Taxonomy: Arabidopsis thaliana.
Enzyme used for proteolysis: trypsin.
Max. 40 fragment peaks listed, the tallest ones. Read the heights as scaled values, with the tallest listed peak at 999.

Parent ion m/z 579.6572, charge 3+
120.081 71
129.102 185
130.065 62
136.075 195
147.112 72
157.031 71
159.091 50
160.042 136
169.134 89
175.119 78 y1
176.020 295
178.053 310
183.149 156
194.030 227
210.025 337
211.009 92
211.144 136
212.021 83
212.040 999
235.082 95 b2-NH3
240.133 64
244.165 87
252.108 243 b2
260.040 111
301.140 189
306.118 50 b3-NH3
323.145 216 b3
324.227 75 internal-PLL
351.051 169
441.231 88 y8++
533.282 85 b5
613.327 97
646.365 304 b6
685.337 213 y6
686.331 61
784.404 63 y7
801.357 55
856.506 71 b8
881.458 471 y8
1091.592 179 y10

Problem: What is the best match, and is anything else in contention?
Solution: NHAPLLPLPVSAHQSR 0.99

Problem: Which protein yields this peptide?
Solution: Decapping 5-like protein (DCP5-L, Q9FH77), residues 404 to 419; it is shared, with other genes numbering 4.

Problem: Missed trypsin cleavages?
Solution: No.

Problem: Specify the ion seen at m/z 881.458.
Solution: m/z 881.458 is due to y8, that is, the last 8 residues (PVSAHQSR), charge 1+.

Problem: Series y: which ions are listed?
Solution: y1, y6, y7, y8 and y10.